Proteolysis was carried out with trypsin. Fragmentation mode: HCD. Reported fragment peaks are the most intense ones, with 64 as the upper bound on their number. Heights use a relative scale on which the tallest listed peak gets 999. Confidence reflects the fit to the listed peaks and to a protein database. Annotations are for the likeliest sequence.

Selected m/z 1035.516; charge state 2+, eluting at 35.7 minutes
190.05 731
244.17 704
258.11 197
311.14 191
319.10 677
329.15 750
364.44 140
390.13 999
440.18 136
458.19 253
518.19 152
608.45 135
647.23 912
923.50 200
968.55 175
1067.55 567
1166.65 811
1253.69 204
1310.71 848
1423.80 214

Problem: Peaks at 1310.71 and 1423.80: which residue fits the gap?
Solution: Observed 113.09, residue mass 113.08, matched to leucine or isoleucine (L/I).

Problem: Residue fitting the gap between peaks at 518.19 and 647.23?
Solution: The separation is 129.04, consistent with glutamate (E) at residue mass 129.04.

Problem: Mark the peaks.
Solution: b3 390.13, b5 647.23, y12 1310.71, y10 1166.65, internal-EAQ 329.15, b1 190.05, y2 244.17, b2 319.10, internal-EAQE 458.19, y13 1423.80, y11 1253.69, internal-QE 258.11, internal-EAQ-H2O 311.14, y8 968.55, b4 518.19

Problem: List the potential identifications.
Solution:
1) (+42.01)-M(+15.99)EAQELGSPTPTYHLLPK	99%

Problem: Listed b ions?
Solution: b1, b2, b3, b4 and b5.

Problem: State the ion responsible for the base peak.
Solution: At m/z 390.13: b3, corresponding to the first 3 residues (MEA), charge 1+.

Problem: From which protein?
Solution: Y+L amino acid transporter 2 (Slc7a6, Q8BGK6), residues 1 to 18.